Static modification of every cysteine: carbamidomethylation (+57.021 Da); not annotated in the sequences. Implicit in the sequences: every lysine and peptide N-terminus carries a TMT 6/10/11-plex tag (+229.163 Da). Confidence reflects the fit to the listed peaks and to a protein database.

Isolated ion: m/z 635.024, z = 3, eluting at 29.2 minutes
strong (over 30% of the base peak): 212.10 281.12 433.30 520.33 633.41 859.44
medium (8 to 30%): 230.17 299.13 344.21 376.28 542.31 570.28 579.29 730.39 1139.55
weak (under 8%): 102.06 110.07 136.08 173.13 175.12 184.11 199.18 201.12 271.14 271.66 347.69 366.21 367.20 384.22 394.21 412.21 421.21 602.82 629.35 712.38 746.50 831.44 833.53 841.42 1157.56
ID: NPTSTEPNSIISGK (0.99)
Modified residues: only the fixed ones; Theoretical neutral mass: 1902.0464 Da; Share of listed intensity explained: 86%; Backbone bonds with an ion: 11 of 13; Protein match: DNA ligase (DQK91_21210, A0A6P1ZC69); Organism: Oceanidesulfovibrio marinus; Measured neutral mass: 1902.050 Da; Residues the ladder does not order: P2-T3, P7-N8
What each peak is:
ion	m/z
y3	520.33
b6	859.44
y4	633.41
int PNS-H2O	281.12
y2	433.30
int PN	212.10
int PNS	299.13
cleaved tag	230.17
y1	376.28
b1	344.21
b9-H2O	1139.55
b5	730.39
b3	542.31
b4	629.35
b6-H2O	841.42
b9	1157.56
a6	831.44
y5	746.50
int SI	201.12
b5-H2O	712.38
int PN-CO	184.11
int SI-CO	173.13
Imm-E	102.06
y6	833.53

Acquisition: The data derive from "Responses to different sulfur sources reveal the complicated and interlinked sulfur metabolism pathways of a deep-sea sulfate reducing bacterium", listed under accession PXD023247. Taxon: Oceanidesulfovibrio marinus. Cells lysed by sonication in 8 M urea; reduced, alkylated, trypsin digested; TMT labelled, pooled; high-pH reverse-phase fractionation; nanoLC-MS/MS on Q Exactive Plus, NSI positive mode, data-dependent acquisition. Sample conditions: run type: fraction series; strain: CS1; material: cells. Digest: trypsin. Spectra from Q Exactive Plus, fragmentation method HCD.